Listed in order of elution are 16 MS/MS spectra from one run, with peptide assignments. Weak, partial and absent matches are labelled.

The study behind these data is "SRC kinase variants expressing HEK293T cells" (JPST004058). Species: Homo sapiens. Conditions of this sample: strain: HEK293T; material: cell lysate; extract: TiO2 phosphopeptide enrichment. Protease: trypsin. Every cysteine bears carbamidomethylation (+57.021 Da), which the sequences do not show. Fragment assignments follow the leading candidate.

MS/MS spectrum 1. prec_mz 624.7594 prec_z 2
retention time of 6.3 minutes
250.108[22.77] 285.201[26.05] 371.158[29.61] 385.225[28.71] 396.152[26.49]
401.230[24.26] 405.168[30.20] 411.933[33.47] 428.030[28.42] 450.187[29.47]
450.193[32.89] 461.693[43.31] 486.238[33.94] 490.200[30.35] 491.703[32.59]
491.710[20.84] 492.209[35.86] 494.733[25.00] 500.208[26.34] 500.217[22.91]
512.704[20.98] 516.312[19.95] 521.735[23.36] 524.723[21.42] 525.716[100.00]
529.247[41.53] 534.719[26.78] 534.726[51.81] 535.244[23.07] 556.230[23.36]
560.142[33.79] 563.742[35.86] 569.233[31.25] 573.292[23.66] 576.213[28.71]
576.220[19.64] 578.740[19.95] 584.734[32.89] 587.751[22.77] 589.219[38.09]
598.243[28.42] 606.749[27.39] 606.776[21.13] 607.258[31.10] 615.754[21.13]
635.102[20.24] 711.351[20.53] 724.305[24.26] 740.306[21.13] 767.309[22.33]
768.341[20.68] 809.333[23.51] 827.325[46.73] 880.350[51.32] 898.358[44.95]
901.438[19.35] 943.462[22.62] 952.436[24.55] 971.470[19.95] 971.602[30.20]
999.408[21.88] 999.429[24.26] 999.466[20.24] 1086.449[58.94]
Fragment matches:
y9	767.309
b7	740.306
b8 +S	827.325
b9 +A	898.358
b10 +T	999.408
b10++	500.208
b11 +S	1086.449
b8-H2O	809.333
b8-H2O++	405.168
b9-H2O	880.350
b10-H3PO4	901.438
b10-NH3++	491.703
b11-H3PO4++	494.733
b11-H2O++	534.719
b12-NH3++	578.740
prec-H2O++	615.754
b10-NH3++ iso1	492.209
Top hit: KS[Phospho]SVNGSSATSSG, probability 0.35; else KSS[Phospho]VNGSSATSSG, probability 0.35; else KSSVNGS[Phospho]SATSSG, probability 0.25
Same sequence; the site is what is uncertain.

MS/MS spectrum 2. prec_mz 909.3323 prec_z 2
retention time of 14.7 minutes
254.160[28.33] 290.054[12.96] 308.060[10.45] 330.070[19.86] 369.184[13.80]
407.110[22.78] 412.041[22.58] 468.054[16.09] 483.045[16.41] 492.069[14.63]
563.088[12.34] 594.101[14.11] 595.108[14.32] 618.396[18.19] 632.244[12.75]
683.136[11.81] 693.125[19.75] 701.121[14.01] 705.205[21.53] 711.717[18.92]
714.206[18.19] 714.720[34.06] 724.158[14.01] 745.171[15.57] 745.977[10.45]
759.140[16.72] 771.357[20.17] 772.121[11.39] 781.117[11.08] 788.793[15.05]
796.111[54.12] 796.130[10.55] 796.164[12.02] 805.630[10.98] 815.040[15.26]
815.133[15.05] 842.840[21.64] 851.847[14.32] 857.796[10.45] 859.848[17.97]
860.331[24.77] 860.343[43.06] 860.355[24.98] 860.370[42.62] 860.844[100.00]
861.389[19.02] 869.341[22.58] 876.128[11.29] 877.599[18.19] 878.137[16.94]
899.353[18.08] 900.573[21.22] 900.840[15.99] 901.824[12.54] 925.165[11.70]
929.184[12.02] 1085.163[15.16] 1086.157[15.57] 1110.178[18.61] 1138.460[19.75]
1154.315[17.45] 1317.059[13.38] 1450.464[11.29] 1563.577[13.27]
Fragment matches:
b2 +RP	254.160
b3 +D	369.184
y13-H3PO4	1563.577
prec-H3PO4++	860.343
Top hit: RPDPDS[Phospho]DEDEDYER, probability 0.60

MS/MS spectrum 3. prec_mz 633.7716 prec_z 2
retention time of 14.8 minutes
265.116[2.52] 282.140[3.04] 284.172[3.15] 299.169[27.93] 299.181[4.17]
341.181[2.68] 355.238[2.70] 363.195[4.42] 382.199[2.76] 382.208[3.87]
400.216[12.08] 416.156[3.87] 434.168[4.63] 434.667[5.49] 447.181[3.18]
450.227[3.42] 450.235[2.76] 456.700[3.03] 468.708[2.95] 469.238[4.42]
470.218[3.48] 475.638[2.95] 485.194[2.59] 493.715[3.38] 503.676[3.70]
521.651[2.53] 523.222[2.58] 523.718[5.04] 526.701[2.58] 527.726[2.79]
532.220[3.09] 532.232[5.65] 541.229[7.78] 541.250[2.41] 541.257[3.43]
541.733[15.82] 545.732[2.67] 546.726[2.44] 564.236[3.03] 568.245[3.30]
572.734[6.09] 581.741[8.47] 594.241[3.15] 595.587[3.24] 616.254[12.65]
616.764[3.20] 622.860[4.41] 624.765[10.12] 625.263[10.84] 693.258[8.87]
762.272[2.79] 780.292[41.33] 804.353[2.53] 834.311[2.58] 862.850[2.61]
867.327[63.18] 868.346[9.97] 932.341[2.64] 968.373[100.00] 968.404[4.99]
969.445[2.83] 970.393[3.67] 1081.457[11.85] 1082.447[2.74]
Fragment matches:
y3 +STR	363.195
y4 +S	450.227
y5 +Y[Phospho]	693.258
y6 +S	780.292
y7 +S	867.327
y7++	434.168
y8 +T	968.373
y9 +I	1081.457
y9++	541.229
b3 +NAI	299.169
b4 +T	400.216
y6-H2O	762.272
y9-H2O++	532.232
y10-NH3++	568.245
b3-NH3	282.140
b4-H2O	382.208
b5-H2O	469.238
b5-NH3	470.218
prec-H2O++	624.765
prec-NH3++	625.263
Top hit: NAITSSY[Phospho]SSTR, probability 0.99
Molecular formula: C48H80N15O23P

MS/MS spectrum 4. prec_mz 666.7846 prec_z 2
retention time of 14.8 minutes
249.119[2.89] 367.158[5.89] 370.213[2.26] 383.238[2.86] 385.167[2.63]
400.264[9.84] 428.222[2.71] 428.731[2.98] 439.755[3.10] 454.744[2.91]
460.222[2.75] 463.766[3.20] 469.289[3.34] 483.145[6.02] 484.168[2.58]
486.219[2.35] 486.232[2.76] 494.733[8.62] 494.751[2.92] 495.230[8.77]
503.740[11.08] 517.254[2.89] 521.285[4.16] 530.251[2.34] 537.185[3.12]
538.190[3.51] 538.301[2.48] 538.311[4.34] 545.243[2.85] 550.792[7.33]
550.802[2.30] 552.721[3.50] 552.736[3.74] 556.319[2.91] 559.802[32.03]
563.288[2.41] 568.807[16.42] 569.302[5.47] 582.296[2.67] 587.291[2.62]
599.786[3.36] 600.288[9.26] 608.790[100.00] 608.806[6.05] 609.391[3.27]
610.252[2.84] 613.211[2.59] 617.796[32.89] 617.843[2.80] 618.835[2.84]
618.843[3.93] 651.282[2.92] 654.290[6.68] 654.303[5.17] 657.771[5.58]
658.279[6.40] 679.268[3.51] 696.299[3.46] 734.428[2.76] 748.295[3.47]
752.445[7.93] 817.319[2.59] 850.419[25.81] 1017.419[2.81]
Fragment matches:
y3 +PRK	400.264
y5 +SS[Phospho]	654.303
y7 +PV	850.419
y8 +S[Phospho]	1017.419
y9++ +S	552.721
y10++ +D	610.252
b4	483.145
b6 +PV	679.268
y3-NH3	383.238
y4-H3PO4	469.289
y5-H3PO4	556.319
y7-H3PO4	752.445
y8-H3PO4++	460.222
y9-H3PO4++	503.740
b4-H3PO4	385.167
b7-H2O	748.295
prec-H3PO4++	617.796
prec-H2O++	657.771
prec-NH3++	658.279
Top hit: LDSS[Phospho]PVSS[Phospho]PRK, probability 0.90; else LDSS[Phospho]PVS[Phospho]SPRK, probability 0.10
Same sequence; the site is what is uncertain.
Molecular formula: C49H87N15O24P2

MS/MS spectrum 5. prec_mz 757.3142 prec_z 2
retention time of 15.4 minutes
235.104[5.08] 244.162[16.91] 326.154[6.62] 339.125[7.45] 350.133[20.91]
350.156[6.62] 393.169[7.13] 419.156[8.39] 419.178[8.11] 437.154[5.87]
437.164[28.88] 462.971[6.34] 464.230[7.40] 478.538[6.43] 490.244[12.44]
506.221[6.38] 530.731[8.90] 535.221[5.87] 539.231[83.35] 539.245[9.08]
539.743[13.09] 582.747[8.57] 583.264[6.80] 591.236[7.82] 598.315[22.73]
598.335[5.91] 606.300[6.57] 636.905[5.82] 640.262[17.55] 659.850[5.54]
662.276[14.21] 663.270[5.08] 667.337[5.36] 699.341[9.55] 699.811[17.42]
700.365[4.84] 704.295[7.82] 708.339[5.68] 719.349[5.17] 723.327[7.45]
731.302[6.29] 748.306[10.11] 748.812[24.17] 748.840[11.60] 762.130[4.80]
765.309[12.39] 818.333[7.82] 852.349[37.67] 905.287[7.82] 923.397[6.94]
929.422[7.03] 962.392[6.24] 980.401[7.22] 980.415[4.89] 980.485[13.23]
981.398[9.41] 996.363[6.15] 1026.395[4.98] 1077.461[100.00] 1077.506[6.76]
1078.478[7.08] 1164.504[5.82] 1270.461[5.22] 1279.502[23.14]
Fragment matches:
y2 +PK	244.162
y5 +PEQ	598.315
y6 +S[Phospho]	765.309
y7 +S	852.349
y8 +A	923.397
y9 +G	980.415
y10 +P	1077.461
y10++	539.231
y11 +S	1164.504
y11++	582.747
y12 +D	1279.502
y12++	640.262
b2 +YA	235.104
b3 +D	350.133
b4 +S	437.164
b6 +PG	591.236
b7 +A	662.276
b12	1270.461
y6-H3PO4	667.337
y9-H2O	962.392
y10-H3PO4++	490.244
y10-NH3++	530.731
b4-H2O	419.156
b8-H2O	731.302
b9-H3PO4	818.333
prec-H3PO4++	708.339
prec-H2O++	748.306
prec-NH3++	748.812
Top hit: YADSPGASS[Phospho]PEQPK, probability 0.99
Molecular formula: C61H93N16O27P

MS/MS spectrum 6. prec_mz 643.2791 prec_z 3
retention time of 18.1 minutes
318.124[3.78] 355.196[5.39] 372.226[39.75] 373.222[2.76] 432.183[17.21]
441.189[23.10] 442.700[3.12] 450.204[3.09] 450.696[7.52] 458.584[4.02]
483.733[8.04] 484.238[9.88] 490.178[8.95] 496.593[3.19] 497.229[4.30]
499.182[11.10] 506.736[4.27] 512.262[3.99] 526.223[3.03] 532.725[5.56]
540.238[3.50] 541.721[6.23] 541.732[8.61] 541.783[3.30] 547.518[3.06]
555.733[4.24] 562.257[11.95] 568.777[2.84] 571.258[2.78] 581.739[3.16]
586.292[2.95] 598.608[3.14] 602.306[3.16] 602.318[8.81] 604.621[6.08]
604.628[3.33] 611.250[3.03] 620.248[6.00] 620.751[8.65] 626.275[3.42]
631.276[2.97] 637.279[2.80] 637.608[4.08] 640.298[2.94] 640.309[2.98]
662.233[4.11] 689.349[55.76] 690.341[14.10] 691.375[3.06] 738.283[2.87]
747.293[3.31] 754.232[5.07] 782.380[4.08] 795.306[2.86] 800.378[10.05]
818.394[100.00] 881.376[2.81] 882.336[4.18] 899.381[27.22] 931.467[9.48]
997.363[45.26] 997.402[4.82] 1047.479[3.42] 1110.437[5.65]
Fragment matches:
y3 +PQK	372.226
y5 +TE	602.318
y6 +S	689.349
y7 +E	818.394
y8 +I	931.467
b6	738.283
b7 +G	795.306
b8 +S	882.336
b9 +D	997.363
b9++	499.182
b10 +I	1110.437
b10++	555.733
b11++ +E	620.248
y3-NH3	355.196
y4-NH3	484.238
y7-H2O	800.378
b6-H3PO4	640.309
b9-H3PO4	899.381
b9-H3PO4++	450.204
b9-H2O++	490.178
b10-H3PO4++	506.736
b11-H3PO4++	571.258
b11-H2O++	611.250
prec-H2O+++	637.279
prec-NH3+++	637.608
b11++ iso1	620.751
Top hit: S[Phospho]RPTSEGSDIESTEPQK, probability 0.40; else SRPTS[Phospho]EGSDIESTEPQK, probability 0.35; else SRPT[Phospho]SEGSDIESTEPQK, probability 0.25
Same sequence; the site is what is uncertain.

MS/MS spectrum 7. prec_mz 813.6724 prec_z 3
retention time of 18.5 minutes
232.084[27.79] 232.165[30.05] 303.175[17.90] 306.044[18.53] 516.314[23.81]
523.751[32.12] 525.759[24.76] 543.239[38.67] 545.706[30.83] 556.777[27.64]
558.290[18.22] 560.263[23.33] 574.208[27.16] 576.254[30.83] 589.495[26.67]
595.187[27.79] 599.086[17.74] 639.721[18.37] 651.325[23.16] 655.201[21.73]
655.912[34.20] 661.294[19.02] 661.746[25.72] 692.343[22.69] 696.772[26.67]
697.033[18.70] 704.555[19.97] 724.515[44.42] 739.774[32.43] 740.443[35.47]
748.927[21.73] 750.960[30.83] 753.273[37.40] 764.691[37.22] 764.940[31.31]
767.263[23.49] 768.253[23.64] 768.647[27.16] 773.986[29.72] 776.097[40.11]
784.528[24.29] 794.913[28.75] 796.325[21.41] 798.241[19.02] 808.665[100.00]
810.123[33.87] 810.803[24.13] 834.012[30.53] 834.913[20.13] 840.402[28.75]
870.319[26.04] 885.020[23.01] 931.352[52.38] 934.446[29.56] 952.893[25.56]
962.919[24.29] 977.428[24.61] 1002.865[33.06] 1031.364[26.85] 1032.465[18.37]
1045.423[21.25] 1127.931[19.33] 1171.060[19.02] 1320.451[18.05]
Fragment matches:
y2 +QR	303.175
y5 +NFQ	692.343
y7 +NQ	934.446
y9++ +AN	560.263
b10	1320.451
b12++ +AN	753.273
b15++ +NQN	931.352
Top hit: RKEY[Phospho]MDACGEANNQNFQQR, probability 0.90
Molecular formula: C95H148N33O37PS2

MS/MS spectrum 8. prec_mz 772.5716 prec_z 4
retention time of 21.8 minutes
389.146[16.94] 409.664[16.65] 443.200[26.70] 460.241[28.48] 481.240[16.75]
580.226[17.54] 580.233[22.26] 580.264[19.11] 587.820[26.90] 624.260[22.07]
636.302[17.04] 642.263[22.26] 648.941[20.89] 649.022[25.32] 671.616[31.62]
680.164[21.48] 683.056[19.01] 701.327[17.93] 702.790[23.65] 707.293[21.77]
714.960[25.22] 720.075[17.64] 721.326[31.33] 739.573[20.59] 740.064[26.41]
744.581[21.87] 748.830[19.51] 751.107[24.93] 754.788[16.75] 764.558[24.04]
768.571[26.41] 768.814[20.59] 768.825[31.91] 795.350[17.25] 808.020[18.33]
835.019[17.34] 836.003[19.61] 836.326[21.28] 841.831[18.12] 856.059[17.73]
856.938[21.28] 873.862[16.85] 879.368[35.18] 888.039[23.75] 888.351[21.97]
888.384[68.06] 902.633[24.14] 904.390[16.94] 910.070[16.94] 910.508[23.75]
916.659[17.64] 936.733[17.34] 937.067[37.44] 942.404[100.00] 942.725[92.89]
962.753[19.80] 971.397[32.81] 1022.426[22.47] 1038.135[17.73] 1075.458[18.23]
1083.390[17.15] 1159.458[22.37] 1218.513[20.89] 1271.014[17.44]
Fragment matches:
y8++	481.240
y26+++	942.404
b24++	1271.014
y11-H2O++	636.302
y12-NH3++	701.327
Top hit: DFY[Phospho]AAHPSADAANGSNEDRGEVADEDKR, probability 0.45; else DFYAAHPSADAANGS[Phospho]NEDRGEVADEDKR, probability 0.10
Same sequence; the site is what is uncertain.

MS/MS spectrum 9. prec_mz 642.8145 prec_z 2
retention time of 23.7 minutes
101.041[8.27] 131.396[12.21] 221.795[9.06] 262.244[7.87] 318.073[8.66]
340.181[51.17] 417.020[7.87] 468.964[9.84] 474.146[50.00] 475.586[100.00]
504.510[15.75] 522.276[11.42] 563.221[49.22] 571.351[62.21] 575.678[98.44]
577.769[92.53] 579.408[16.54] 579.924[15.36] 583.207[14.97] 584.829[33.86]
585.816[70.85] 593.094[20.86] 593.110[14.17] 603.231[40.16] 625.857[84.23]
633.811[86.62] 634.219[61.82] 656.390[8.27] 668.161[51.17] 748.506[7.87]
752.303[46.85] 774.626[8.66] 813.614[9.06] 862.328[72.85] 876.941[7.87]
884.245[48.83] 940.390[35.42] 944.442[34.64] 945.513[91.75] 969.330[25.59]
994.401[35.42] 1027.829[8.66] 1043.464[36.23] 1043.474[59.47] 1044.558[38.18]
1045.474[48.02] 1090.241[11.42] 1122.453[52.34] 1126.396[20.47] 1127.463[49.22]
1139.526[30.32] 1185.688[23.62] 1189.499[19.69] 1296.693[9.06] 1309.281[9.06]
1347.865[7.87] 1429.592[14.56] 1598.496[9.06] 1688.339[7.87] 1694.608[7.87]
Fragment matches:
y5	571.351
y8 +T[Phospho]YQ	1043.474
b7	940.390
y8-H3PO4	945.513
y9-NH3++	577.769
prec-H2O++	633.811
Top hit: LQT[Phospho]YQPEVVK, probability 0.85
Molecular formula: C55H90N13O20P

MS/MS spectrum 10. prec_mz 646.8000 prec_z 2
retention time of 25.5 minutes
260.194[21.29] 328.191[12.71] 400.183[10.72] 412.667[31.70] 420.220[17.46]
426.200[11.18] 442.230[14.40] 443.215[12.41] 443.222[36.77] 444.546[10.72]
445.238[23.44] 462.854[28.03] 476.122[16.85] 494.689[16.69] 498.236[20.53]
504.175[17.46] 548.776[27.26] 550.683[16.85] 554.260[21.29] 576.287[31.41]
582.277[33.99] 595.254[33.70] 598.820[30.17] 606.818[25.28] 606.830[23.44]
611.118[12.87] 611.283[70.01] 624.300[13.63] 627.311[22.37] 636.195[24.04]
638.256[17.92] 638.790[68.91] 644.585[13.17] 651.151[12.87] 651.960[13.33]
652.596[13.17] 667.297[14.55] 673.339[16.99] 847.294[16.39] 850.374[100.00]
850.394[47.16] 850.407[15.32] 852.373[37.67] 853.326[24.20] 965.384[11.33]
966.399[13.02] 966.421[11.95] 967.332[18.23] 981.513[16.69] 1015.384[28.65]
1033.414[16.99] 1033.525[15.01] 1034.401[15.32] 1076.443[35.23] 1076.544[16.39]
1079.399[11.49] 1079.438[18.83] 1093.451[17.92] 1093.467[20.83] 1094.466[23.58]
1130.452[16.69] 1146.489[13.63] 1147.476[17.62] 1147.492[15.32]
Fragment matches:
y2 +LK	260.194
y6	850.374
y7 +D	965.384
y8 +Q	1093.467
y9++ +K	611.283
b4	443.222
b6 +PS	627.311
b8 +YY[Phospho]	1033.414
b9 +L	1146.489
y8-NH3	1076.443
b4-NH3	426.200
b8-H2O	1015.384
y8 iso1	1094.466
b9 iso1	1147.492
Top hit: AKQDPSYY[Phospho]LK, probability 0.55; else AKQDPSY[Phospho]YLK, probability 0.40
Same sequence; the site is what is uncertain.

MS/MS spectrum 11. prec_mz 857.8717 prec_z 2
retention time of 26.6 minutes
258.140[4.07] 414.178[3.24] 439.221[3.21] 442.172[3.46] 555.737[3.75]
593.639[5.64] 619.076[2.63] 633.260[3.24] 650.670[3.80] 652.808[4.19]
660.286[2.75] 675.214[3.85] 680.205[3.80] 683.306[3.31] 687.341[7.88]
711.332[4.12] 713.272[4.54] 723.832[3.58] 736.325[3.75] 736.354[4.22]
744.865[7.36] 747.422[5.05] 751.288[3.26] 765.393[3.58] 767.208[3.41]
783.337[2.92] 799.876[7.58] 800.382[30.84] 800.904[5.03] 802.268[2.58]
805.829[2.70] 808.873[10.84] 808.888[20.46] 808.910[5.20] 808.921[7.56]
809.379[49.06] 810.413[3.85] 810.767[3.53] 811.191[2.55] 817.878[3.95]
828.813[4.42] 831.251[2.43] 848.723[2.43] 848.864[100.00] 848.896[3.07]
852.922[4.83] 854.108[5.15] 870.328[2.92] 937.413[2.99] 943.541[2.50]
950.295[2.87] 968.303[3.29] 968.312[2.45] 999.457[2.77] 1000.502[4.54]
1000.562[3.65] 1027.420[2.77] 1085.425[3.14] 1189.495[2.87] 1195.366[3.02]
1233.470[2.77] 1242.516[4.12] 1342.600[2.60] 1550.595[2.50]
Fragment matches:
y7	747.422
y13++	736.325
b7	831.251
b8 +H	968.312
y2-H2O	258.140
y13-H3PO4++	687.341
b8-H3PO4	870.328
b8-H2O	950.295
b12-H3PO4	1242.516
b14-H2O	1550.595
prec-H3PO4++	808.888
prec-H2O++	848.864
Top hit: ENSFS[Phospho]ADHVTTAVEK, probability 0.45; else ENS[Phospho]FSADHVTTAVEK, probability 0.45
Same sequence; the site is what is uncertain.

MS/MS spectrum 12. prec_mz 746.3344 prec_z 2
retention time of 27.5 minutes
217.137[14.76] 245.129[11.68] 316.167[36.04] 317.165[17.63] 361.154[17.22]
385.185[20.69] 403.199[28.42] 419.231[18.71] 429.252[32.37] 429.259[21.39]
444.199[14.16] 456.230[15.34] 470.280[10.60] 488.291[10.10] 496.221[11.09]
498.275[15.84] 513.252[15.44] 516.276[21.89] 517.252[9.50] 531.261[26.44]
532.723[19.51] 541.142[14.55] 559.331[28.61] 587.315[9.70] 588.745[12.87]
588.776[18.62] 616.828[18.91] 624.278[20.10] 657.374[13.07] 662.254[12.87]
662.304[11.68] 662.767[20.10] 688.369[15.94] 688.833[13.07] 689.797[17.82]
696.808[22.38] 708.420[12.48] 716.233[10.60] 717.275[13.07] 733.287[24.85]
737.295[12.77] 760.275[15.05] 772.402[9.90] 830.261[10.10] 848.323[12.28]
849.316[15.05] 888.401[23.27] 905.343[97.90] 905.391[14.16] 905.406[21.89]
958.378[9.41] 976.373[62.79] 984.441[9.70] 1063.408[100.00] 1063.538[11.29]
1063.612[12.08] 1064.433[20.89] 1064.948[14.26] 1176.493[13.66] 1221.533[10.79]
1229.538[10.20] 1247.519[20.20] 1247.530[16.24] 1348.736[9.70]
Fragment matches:
y4	419.231
y5 +Y[Phospho]	662.254
y6 +A	733.287
y7 +D	848.323
y8 +G	905.343
y9 +A	976.373
y10 +S	1063.408
y11 +I	1176.493
y11++	588.745
y12 +A	1247.530
y12++	624.278
y13++ +M	689.797
b2 +IM	245.129
b3 +A	316.167
b4 +I	429.252
b5 +S	516.276
b6 +A	587.315
y9-H2O	958.378
y12-H2O	1229.538
b5-H2O	498.275
a2	217.137
a5	488.291
MAIS internal	403.199
Top hit: IMAISAGDAY[Phospho]ASNK, probability 0.99
Molecular formula: C60H99N16O24PS

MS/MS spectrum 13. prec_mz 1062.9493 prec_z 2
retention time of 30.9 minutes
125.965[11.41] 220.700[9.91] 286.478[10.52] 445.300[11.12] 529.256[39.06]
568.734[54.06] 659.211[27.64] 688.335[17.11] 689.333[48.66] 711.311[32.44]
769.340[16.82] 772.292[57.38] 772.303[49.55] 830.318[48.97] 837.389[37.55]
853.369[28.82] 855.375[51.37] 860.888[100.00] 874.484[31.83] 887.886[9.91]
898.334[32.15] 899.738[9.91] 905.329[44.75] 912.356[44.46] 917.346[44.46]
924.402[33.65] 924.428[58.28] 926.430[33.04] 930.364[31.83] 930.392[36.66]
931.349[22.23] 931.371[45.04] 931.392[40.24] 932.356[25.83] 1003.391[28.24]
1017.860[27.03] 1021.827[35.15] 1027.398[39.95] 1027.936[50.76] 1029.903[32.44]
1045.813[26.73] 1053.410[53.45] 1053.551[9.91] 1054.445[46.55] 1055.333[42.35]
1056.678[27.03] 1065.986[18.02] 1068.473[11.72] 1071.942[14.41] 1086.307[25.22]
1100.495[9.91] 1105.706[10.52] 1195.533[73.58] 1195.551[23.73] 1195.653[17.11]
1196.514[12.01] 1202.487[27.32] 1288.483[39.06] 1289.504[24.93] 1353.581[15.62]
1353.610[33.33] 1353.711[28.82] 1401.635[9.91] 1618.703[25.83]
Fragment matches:
y6	837.389
y7 +S	924.428
y10 +PSS	1195.533
y12 +GT	1353.610
y14++ +IY[Phospho]	855.375
b5	529.256
b6 +Y[Phospho]	772.292
b8 +GT	930.364
b9 +P	1027.398
b8-H2O	912.356
prec-NH3++	1054.445
Top hit: ASEQIY[Phospho]GTPSSSPYECLR, probability 0.90
Molecular formula: C87H134N23O35PS

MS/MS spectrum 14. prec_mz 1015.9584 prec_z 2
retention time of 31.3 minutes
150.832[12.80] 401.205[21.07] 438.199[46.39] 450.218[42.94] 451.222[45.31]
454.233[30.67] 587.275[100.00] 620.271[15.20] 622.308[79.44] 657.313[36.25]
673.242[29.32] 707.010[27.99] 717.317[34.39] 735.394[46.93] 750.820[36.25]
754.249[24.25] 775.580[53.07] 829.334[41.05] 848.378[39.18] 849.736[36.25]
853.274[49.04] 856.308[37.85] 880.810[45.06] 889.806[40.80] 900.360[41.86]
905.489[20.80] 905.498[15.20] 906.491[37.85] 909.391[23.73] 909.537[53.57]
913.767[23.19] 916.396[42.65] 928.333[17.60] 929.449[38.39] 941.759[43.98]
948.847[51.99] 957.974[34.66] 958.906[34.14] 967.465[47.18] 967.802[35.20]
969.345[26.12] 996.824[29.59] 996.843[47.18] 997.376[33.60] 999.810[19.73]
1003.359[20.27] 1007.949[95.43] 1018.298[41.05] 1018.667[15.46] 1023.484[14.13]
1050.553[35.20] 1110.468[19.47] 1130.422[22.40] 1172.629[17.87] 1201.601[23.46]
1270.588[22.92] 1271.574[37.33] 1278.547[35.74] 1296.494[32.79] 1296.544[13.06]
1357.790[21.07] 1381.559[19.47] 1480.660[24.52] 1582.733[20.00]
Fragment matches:
y4	450.218
y6 +AT	622.308
y7 +L	735.394
y9 +GI	905.498
y12 +S[Phospho]PT	1270.588
b4	401.205
b6 +AD	587.275
b9 +SSS[Phospho]	928.333
b13	1296.544
b15 +LA	1480.660
y12-H3PO4	1172.629
b5-H2O	454.233
b13-H2O	1278.547
Top hit: VTAEADSSS[Phospho]PTGILATSESK, probability 0.75; else VTAEADSSSPT[Phospho]GILATSESK, probability 0.05
Same sequence; the site is what is uncertain.

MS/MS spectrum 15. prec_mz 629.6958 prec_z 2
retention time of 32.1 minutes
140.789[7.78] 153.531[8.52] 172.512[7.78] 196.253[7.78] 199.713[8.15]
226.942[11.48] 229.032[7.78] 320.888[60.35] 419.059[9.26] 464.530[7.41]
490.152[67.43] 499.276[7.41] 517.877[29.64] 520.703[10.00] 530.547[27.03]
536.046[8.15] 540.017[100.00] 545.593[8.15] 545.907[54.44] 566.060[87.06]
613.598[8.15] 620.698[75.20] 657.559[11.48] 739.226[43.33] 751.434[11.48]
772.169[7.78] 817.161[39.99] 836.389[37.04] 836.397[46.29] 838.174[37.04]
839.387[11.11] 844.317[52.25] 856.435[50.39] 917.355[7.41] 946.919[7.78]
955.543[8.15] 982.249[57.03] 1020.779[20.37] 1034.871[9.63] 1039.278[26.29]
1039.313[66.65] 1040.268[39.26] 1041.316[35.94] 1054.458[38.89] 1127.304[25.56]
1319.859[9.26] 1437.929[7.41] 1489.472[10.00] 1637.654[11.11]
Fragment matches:
prec-H2O++	620.698
Top hit: CTFSS[Phospho]PAQNS[Phospho], probability 0.35; else CTFS[Phospho]SPAQNS[Phospho], probability 0.10; else CTFS[Phospho]S[Phospho]PAQNS, probability 0.05; else CT[Phospho]FSSPAQNS[Phospho], probability 0.05
Same sequence; the site is what is uncertain.

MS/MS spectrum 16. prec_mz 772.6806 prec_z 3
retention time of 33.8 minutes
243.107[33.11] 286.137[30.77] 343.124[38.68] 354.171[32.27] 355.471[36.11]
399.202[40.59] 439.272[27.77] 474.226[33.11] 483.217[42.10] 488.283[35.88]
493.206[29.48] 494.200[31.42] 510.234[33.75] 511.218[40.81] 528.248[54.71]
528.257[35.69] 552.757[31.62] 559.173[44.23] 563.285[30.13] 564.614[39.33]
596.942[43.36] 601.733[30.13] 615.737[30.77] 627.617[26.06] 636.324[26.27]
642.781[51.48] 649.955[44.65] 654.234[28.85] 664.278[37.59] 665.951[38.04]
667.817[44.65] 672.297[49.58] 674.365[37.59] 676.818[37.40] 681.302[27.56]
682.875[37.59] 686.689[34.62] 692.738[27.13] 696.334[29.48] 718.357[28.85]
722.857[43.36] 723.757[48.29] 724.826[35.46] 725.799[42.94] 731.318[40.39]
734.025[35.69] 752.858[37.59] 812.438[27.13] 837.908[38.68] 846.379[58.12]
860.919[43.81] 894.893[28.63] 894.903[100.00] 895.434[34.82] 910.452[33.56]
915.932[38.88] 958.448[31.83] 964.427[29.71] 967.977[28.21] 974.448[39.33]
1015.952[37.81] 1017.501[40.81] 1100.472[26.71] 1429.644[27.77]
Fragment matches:
y4	488.283
y12++	725.799
y15++ +AAV	846.379
y16++ +P	894.903
y18++ +NQ	1015.952
b3 +EGV	286.137
b5 +NQ	528.248
b7 +PA	696.334
y12-H3PO4++	676.818
b5-H2O	510.234
b5-NH3	511.218
GVNQ internal	399.202
Top hit: EGVNQPAAVVMEDSS[Phospho]PHEALR, probability 0.65; else EGVNQPAAVVMEDS[Phospho]SPHEALR, probability 0.20
Same sequence; the site is what is uncertain.